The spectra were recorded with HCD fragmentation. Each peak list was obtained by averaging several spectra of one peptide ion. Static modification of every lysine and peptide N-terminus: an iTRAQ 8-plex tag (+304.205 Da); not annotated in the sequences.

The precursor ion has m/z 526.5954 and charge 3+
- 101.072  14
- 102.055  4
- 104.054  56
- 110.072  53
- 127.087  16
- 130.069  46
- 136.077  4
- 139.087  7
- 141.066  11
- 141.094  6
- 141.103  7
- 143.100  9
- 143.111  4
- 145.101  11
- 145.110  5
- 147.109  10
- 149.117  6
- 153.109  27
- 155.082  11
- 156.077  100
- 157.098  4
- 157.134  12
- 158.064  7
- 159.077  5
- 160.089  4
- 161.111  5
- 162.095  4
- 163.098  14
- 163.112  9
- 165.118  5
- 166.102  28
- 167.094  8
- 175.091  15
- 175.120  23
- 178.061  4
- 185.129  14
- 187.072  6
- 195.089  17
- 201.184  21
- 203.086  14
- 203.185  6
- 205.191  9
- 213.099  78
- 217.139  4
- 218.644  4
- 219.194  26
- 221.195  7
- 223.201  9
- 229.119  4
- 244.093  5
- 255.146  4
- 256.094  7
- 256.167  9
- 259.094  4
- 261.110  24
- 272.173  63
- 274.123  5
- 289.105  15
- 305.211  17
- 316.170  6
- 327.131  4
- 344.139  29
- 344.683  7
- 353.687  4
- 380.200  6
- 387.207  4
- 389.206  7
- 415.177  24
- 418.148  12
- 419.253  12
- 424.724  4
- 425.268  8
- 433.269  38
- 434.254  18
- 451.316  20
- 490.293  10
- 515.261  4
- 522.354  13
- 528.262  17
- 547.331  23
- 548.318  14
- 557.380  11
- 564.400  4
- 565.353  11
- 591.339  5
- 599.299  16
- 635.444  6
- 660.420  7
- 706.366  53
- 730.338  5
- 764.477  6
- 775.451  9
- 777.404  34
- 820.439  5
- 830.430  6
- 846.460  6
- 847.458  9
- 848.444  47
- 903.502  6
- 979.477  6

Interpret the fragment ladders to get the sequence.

The precursor ion at m/z 526.5954 carries charge 3+, so its neutral mass is 1576.764 Da.

y ladder (C-terminus first), start = water + proton (19.018):
y1 156.077: +137.059 = H
y2 213.099: +57.022 = G
y3 344.139: +131.040 = M
y4 415.177: +71.038 = A
y5 528.262: +113.085 = L/I
y6 599.299: +71.037 = A
y7 730.338: +131.039 = M
Intact peptide (MH+) less the final y ion: 847.43 = a gap of unknown composition

b ladder from the N-terminus, baseline proton = 1.007:
b1 433.269: +432.262 = Q with the terminal +304.21
b2 490.293: +57.024 = G
b3 591.339: +101.046 = T
b4 706.366: +115.027 = D
b5 777.404: +71.038 = A
b6 848.444: +71.040 = A
b7 979.477: +131.033 = M

This spectrum was matched to QGTDAAMALAMGH, which has a computed mass of 1576.764 Da. The steps do not tell L from I, so the letters chosen there are not shown by the ladders.

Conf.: 99%
Ion assignments: 156.077 [y1], 213.099 [y2], 344.139 [y3], 415.177 [y4], 528.262 [y5], 599.299 [y6], 730.338 [y7], 433.269 [b1], 490.293 [b2], 591.339 [b3], 706.366 [b4], 777.404 [b5], 848.444 [b6], 979.477 [b7], 195.089 [y2-H2O], 830.430 [b6-H2O], 820.439 [a6], 256.167 [int ALA], 274.123 [int AAM], 316.170 [int MAL], 387.207 [int AMAL], 101.072 [imm(Q)], 104.054 [imm(M)], 110.072 [imm(H)], 305.211 [intact tag]